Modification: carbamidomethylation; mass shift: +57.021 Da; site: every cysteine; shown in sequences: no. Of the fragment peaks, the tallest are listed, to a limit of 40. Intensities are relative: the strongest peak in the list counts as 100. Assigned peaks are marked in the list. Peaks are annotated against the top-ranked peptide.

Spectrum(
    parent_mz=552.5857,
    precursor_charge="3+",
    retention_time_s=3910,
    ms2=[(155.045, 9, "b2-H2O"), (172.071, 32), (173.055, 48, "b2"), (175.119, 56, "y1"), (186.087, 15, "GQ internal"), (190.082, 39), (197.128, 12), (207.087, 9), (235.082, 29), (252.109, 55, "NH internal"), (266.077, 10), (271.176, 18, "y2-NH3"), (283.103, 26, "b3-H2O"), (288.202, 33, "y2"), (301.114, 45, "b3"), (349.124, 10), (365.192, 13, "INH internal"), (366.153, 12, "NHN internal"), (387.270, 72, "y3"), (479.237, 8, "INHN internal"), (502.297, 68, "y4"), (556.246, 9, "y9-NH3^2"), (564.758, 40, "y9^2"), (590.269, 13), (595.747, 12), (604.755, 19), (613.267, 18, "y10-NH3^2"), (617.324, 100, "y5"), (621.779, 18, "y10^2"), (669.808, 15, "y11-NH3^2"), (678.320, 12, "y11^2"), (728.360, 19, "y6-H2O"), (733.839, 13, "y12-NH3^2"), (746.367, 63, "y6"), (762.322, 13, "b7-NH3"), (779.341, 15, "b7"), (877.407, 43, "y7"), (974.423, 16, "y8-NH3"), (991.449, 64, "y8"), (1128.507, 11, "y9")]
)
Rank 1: DGQINHNMEDDVIR
Est. probability: 99%
Modifications: none | Formula: C66H106N22O26S | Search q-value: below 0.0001 | Protein match: NAD(P) transhydrogenase subunit alpha (pntA, Q5LPM8) | Order not fixed by the main ion series: D1-G2

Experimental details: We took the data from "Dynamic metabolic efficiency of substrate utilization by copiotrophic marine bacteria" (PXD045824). The study's record names Alteromonas macleodii and Ruegeria pomeroyi DSS-3. Experimental condition: strain: DSS-3; material: cells; medium: acetate. The proteins had been digested by trypsin. The peptides were measured on Orbitrap Fusion.